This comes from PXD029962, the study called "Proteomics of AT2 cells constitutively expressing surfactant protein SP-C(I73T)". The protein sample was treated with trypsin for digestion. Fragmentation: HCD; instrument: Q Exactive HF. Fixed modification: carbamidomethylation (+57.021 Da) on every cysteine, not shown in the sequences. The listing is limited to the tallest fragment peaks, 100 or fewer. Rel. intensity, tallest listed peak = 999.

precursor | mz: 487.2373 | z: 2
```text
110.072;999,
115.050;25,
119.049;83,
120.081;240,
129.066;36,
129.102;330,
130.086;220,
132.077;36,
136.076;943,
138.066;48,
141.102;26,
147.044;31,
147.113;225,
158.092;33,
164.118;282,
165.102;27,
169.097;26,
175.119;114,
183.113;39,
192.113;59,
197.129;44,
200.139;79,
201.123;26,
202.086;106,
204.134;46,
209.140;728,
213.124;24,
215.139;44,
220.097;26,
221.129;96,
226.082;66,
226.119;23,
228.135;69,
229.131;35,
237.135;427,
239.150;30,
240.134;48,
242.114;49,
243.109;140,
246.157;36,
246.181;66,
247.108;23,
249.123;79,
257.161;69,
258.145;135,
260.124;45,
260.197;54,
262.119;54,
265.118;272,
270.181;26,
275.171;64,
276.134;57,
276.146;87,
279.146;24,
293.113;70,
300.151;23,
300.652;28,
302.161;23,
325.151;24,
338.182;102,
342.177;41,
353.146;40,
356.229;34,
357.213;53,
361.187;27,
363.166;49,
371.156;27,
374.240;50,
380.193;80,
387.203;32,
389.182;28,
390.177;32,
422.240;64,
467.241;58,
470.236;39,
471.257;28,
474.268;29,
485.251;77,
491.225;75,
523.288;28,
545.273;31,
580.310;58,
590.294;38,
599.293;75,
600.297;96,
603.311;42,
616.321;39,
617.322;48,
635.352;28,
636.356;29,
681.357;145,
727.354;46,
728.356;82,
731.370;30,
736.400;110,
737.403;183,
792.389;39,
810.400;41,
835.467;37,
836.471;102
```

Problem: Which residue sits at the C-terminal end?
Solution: Lysine, written K.

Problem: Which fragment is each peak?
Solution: imm. F at 120.08 | y1-18 at 129.10 | y1-17 at 130.09 | imm. Y at 136.08 | y1 at 147.11 | TGT-18 internal at 242.11 | y2-18 at 257.16 | y2-17 at 258.15 | TGT internal at 260.12 | a2 at 265.12 | y2 at 275.17 | b2 at 293.11 | y3 at 422.24 | y4 at 523.29 | y5 at 580.31 | y6 at 681.36 | y7-18 at 792.39 | y7 at 810.40

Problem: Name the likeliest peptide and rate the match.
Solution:
1. YETGTFQK	0.99
Probable second peptide in the scan: HVTFNQVK/2 at m/z 486.77, with b2 at 237.14 | y2 at 246.18 | b3 at 338.18 | y3 at 374.24 | b4 at 485.25 | b5 at 599.29 | y5 at 635.35 | b6 at 727.35 | y6 at 736.40 | y7 at 835.47